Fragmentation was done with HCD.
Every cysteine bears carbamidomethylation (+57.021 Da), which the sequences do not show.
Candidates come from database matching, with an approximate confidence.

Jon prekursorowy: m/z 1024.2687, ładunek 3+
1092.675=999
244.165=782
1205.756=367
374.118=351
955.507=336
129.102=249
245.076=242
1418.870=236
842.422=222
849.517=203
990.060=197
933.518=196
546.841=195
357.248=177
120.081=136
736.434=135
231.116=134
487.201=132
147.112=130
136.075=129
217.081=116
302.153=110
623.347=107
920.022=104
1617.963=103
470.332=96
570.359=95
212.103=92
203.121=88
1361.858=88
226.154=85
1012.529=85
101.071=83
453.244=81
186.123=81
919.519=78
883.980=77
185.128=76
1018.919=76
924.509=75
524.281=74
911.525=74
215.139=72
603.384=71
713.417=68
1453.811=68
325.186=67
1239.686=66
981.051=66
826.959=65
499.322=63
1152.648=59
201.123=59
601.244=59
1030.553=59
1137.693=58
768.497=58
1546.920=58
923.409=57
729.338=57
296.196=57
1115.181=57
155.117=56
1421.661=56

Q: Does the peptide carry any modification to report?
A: No.

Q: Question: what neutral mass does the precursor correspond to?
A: The expression (m/z − 1.00728) × 3 evaluates to 3069.784 Da.

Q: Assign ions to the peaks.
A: [(147.112, "y1 +K"), (244.165, "y2 +P"), (357.248, "y3 +L"), (470.332, "y4 +L"), (768.497, "y7 +QAV"), (1092.675, "y10 +PNI"), (546.841, "y10 2+"), (1205.756, "y11 +L"), (603.384, "y11 2+"), (1361.858, "y13 +GV"), (1418.870, "y14 +G"), (1546.920, "y15 +Q"), (1617.963, "y16 +A"), (1115.181, "y22 2+"), (245.076, "b2 +DE"), (374.118, "b3 +E"), (487.201, "b4 +L"), (601.244, "b5 +N"), (729.338, "b6 +K"), (842.422, "b7 +L"), (955.507, "b8 +L"), (1012.529, "b9 +G"), (1239.686, "b11 +KV"), (1453.811, "b13 +TI"), (826.959, "b15 2+ +AQ"), (883.980, "b17 2+ +GG"), (933.518, "b18 2+ +V"), (990.060, "b19 2+ +L"), (129.102, "y1-H2O"), (226.154, "y2-H2O"), (924.509, "b18-H2O 2+"), (981.051, "b19-H2O 2+"), (217.081, "a2"), (185.128, "int. IA"), (186.123, "int. GK"), (201.123, "int. VT"), (212.103, "int. PN"), (215.139, "int. TI"), (325.186, "int. LPN"), (453.244, "int. PNIQ"), (524.281, "int. PNIQA"), (623.347, "int. PNIQAV"), (101.071, "imm Q")]

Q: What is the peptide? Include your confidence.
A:
1. DEELNKLLGKVTIAQGGVLPNIQAVLLPK (confidence 99%)

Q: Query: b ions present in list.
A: b2, b3, b4, b5, b6, b7, b8, b9, b11, b13, b15, b17, b18 and b19.

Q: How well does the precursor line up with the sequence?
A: Calculation gives m/z 1024.2673, hence an error of +1.3 ppm.